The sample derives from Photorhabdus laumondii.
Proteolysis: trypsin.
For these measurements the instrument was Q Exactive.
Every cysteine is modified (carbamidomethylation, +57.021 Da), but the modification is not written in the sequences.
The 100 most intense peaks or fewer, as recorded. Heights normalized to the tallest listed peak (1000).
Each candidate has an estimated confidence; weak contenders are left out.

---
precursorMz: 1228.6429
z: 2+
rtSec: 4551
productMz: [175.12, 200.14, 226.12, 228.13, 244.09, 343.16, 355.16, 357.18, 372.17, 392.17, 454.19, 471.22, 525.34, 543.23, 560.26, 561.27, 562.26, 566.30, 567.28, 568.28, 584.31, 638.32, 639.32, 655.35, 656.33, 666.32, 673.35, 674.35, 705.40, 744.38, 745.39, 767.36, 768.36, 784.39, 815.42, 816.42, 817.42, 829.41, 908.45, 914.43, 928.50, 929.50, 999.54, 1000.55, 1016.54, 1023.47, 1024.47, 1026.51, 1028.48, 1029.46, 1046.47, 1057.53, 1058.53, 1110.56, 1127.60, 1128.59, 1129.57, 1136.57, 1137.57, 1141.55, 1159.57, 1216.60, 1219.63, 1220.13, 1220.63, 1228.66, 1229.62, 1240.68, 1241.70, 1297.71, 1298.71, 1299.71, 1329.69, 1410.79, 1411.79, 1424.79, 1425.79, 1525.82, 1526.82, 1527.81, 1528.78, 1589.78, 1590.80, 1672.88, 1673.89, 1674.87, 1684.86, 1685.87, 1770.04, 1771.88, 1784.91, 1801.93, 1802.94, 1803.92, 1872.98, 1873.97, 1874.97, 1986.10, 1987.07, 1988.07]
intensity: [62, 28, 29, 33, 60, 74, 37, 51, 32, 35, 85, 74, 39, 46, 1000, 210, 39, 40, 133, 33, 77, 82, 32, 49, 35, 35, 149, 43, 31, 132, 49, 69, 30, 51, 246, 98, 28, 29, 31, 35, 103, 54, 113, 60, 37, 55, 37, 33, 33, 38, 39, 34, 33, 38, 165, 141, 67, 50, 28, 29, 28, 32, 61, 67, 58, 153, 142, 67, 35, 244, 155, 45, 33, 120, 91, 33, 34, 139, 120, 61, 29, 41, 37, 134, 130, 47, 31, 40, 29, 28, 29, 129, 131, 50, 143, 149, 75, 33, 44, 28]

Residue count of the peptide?
The peptide has 23 residues.

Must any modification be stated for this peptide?
No reportable modification.

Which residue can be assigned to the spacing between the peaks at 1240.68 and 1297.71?
Gap: 57.03 | Match: glycine (G) | Residue mass: 57.02

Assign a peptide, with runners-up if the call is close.
QVDQLAEFDLGIQAIAAIPAGCR (confidence 90%)

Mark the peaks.
y1 +R 175.12
y3 +GC 392.17
y5 +PA 560.26
y6 +I 673.35
y7 +A 744.38
y8 +A 815.42
y9 +I 928.50
y10 +A 999.54
y11 +Q 1127.60
y12 +I 1240.68
y13 +G 1297.71
y14 +L 1410.79
y15 +D 1525.82
y16 +F 1672.88
y17 +E 1801.93
y18 +A 1872.98
b2 +QV 228.13
b3 +D 343.16
b4 +Q 471.22
b5 +L 584.31
b6 +A 655.35
b7 +E 784.39
b9 +FD 1046.47
b10 +L 1159.57
b11 +G 1216.60
b12 +I 1329.69
b14 +QA 1528.78
y5-NH3 543.23
y17-NH3 1784.91
b4-NH3 454.19
b5-H2O 566.30
b5-NH3 567.28
b6-NH3 638.32
b7-NH3 767.36
b8-NH3 914.43
b9-H2O 1028.48
b9-NH3 1029.46
b10-H2O 1141.55
a2 200.14
prec-H2O(2+) 1219.63
int PAG 226.12
int DQ 244.09
int DQL 357.18
y5 M+1 561.27
y5 M+2 562.26
b5-NH3 M+1 568.28
b6-NH3 M+1 639.32
y6 M+1 674.35
y7 M+1 745.39
b7-NH3 M+1 768.36
y8 M+1 816.42
y8 M+2 817.42
y9 M+1 929.50
y10 M+1 1000.55
y11 M+1 1128.59
y11 M+2 1129.57
prec-H2O(2+) M+1 1220.13
prec-H2O(2+) M+2 1220.63
y12 M+1 1241.70
y13 M+1 1298.71
y13 M+2 1299.71
y14 M+1 1411.79
y15 M+1 1526.82
y15 M+2 1527.81
y16 M+1 1673.89
y16 M+2 1674.87
y17 M+1 1802.94
y17 M+2 1803.92
y18 M+1 1873.97
y18 M+2 1874.97